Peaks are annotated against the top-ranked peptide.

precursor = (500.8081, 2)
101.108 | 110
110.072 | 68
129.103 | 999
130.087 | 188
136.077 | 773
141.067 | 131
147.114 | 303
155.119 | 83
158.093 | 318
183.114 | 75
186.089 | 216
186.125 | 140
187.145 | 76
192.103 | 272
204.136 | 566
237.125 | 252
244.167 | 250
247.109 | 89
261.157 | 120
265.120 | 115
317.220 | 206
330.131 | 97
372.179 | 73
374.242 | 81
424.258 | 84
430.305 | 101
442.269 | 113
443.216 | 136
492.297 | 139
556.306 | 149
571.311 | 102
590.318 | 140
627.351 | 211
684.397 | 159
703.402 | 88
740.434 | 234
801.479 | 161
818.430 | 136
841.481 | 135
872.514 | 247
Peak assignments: y1-H2O at 129.103, y2 at 204.136, y1 at 147.114, y8 at 872.514, y3 at 317.220, y1-NH3 at 130.087, y7 at 801.479, b6 at 684.397, y2-H2O at 186.125, parent-NH3^2 at 492.297, int(AEEI) at 443.216, a1 at 101.108, b5 at 571.311, y4 at 430.305, int(AEE) at 330.131, b2-NH3 at 183.114, int(EEI) at 372.179
Best hit: KAEEILLGK
Confidence in the match: near certain, 99%
Monoisotopic mass: 999.5964 Da; Precursor error: +5.2 ppm; Matched intensity: 48%; Bonds covered: 6 of 8; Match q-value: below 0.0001; Taxon: Candida albicans; Precursor neutral mass: 999.602 Da; Order not shown by the fragments: E3-I5

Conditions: Organism: Candida albicans. The sample: material: isolated mitochondria; extract: FASP trypsin digest. The enzyme used for digestion was trypsin. How were the spectra acquired? On LTQ Orbitrap Elite, using HCD.